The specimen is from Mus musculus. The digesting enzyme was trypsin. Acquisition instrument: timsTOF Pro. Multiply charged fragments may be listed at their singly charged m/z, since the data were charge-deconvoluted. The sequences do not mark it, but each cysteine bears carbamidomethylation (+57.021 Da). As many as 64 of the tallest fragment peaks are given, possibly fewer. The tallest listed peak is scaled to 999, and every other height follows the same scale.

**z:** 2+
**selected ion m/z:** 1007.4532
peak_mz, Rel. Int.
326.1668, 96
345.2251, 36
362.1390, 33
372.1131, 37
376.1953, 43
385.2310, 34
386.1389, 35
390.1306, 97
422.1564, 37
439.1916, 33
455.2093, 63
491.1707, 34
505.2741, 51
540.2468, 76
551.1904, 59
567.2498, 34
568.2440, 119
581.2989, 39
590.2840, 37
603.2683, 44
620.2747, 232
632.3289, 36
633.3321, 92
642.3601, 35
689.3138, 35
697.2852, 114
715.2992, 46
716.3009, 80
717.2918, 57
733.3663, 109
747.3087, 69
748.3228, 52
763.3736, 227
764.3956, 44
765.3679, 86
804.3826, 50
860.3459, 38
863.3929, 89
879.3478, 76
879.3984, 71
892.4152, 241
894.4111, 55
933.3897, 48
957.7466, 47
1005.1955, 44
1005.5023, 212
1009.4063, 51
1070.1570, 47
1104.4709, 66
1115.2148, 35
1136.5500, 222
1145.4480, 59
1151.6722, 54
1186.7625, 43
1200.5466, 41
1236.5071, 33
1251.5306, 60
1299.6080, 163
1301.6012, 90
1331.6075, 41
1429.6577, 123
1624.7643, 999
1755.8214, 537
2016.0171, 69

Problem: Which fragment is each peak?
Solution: 362.1390 a3 | 390.1306 b3 | 568.2440 b5-H2O | 620.2747 int PVEYM | 632.3289 y5 | 697.2852 b6-H2O | 715.2992 b6 | 763.3736 y6 | 804.3826 y13-NH3++ | 860.3459 b7-H2O | 892.4152 y7 | 1005.5023 y8 | 1009.4063 b8 | 1104.4709 b9-H2O | 1136.5500 y9 | 1251.5306 b10 | 1299.6080 y10 | 1624.7643 y13 | 1755.8214 y14

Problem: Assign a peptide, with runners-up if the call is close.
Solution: EEMPVEYMLEMQDITR (prob. 99%)

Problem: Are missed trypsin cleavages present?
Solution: None present.

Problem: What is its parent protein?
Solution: Beta-hexosaminidase subunit alpha (Hexa, P29416), residues 393 to 408.